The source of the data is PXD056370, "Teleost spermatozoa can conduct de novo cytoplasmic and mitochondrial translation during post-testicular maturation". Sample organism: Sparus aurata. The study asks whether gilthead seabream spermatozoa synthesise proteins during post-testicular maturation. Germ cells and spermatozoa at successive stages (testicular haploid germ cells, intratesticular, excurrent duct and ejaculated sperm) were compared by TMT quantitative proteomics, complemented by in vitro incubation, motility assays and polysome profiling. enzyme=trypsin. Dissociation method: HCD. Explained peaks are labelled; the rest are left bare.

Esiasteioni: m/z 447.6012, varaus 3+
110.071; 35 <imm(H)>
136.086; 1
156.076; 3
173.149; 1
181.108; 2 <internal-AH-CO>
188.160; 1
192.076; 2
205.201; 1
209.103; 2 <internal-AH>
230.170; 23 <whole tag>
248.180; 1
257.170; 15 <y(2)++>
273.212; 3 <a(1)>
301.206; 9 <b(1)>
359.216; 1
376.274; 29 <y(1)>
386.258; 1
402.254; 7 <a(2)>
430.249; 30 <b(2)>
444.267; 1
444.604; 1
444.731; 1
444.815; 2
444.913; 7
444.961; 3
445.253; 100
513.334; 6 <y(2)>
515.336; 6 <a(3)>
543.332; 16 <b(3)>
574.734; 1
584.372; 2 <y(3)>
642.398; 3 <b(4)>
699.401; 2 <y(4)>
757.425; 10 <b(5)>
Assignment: (tmt)-AELVDAHK(tmt), 99%
PTMs: a TMT 6/10/11-plex tag on the N-terminus and a TMT 6/10/11-plex tag on K8 | Calculated monoisotopic mass: 1339.7865 Da | Explained intensity: 60% | Bonds covered: 7 of 7 | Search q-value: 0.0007 | From protein: Mitochondria-eating protein (SPATA18, A0A671YB77) | Residues: 142-149 | Neutral mass: 1339.782 Da | Order not fixed by the main ion series: none